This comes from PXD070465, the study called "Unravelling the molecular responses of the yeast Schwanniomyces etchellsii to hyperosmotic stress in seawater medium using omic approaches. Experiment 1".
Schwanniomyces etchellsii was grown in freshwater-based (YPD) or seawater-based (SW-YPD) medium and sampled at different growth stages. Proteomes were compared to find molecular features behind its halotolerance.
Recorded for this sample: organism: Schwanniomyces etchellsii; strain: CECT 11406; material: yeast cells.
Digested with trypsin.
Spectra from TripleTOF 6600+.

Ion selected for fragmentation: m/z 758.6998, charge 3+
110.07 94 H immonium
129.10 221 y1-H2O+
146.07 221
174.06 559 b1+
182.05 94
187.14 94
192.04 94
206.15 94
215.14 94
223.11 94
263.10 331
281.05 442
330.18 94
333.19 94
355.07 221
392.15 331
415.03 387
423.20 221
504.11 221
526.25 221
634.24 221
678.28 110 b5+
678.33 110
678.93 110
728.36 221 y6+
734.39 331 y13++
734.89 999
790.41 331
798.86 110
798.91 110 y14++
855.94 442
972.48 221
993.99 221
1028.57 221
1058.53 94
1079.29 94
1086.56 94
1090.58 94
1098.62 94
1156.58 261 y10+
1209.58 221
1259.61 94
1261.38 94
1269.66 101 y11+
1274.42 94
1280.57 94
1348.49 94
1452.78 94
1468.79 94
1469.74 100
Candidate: (ac)-MDFELEPTLESIVEHDSLK
Certainty: 90%
PTMs: acetylation on the N-terminus; Precursor error: +0.1 ppm; Intensity explained: 21%; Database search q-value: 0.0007; Residues whose order the peaks leave open: D2-L5, P7-T8, E10-V13, E14-K19